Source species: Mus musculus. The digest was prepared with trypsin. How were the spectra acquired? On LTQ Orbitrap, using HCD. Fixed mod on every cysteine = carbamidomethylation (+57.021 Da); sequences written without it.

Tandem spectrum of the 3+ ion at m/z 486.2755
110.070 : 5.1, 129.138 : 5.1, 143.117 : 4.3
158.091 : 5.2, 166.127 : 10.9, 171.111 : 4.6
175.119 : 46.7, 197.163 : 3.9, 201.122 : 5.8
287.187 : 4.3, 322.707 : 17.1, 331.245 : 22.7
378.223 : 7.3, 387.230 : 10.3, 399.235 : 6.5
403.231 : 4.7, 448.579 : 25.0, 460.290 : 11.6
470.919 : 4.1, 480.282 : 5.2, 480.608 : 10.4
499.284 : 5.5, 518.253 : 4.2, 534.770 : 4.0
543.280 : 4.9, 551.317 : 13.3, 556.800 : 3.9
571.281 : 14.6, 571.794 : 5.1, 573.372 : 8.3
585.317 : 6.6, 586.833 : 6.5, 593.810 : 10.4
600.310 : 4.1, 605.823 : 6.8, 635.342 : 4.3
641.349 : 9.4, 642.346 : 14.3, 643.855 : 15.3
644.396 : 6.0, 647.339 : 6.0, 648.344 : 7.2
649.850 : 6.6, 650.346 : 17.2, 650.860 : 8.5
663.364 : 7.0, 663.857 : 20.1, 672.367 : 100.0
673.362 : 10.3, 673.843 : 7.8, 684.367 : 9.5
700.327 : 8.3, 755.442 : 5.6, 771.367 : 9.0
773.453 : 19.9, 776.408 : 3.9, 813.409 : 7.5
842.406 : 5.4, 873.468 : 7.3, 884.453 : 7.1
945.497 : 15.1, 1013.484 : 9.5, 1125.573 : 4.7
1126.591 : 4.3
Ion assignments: 143.117 [a2] | 158.091 [y1-NH3] | 166.127 [y2 2+] | 171.111 [b2] | 175.119 [y1] | 287.187 [y4 2+] | 322.707 [y5 2+] | 331.245 [y2] | 378.223 [y6-H2O 2+] | 387.230 [y6 2+] | 399.235 [int GNAK[Dimethyl]] | 448.579 [y12 3+] | 460.290 [y3] | 480.608 [precursor-NH3 3+] | 551.317 [y9 2+] | 573.372 [y4] | 586.833 [y10 2+] | 635.342 [y11-NH3 2+] | 643.855 [y11 2+] | 663.364 [y12-H2O 2+] | 663.857 [y12-NH3 2+] | 672.367 [y12 2+] | 684.367 [b7] | 755.442 [y6-H2O] | 773.453 [y6] | 813.409 [b8] | 884.453 [b9] | 945.497 [y8] | 1126.591 [b11]
Possible identities: {"IGNAK[Dimethyl]GDEALEK[Dimethyl]R": 0.90}
PTMs: dimethylation on K5 and dimethylation on K12
Theoretical neutral mass: 1455.8045 Da
Share of listed intensity explained: 64%
Bonds covered: 11 of 12
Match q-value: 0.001
Protein match: Phosphoserine aminotransferase (Psat1, Q99K85)
Measured neutral mass: 1455.805 Da
Residues whose order the peaks leave open: G6-D7